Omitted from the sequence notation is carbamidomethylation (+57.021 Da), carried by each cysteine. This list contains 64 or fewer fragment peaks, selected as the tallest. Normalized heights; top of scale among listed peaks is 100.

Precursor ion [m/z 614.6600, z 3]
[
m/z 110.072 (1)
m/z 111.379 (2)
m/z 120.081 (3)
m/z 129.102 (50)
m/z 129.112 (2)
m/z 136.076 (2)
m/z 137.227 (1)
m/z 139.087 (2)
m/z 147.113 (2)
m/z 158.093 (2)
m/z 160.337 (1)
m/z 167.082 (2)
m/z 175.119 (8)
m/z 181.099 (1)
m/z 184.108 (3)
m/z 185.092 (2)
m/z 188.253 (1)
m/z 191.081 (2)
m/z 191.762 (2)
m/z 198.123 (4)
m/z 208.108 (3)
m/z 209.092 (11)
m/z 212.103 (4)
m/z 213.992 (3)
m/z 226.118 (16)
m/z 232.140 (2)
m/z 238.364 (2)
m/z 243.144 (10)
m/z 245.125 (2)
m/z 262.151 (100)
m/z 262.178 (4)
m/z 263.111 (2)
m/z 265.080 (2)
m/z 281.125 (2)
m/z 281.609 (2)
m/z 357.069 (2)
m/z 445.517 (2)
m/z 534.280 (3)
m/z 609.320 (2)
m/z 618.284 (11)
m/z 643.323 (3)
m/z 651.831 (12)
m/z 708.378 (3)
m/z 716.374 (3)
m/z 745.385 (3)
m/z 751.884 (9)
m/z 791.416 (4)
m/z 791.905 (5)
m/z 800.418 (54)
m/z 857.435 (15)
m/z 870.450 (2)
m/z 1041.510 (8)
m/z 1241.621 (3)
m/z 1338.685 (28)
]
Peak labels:
y1: 175.119
y2: 262.151
y6: 618.284
y12++: 651.831
y13++: 708.378
y14++: 751.884
y15++: 800.418
y16++: 857.435
b2: 243.144
y1-NH3: 158.093
y2-NH3: 245.125
y12-NH3++: 643.323
y15-H2O++: 791.416
y15-NH3++: 791.905
b2-NH3: 226.118
internal PS-H2O: 167.082
internal NP-CO: 184.108
internal PS: 185.092
internal NP: 212.103
imm. R: 129.112
Likeliest peptide: KNPSLGNMILRPGSDSR
Confidence: confident
Elemental formula: C76H132N26O25S
Theoretical neutral mass: 1840.9578 Da
Precursor error: +0.2 ppm
Explained intensity: 62%
Cleavages seen: 8 of 16
Species: Homo sapiens
Residues whose order the peaks leave open: G6-R11, P12-D15

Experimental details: Source species: Homo sapiens. Fragmentation method: HCD.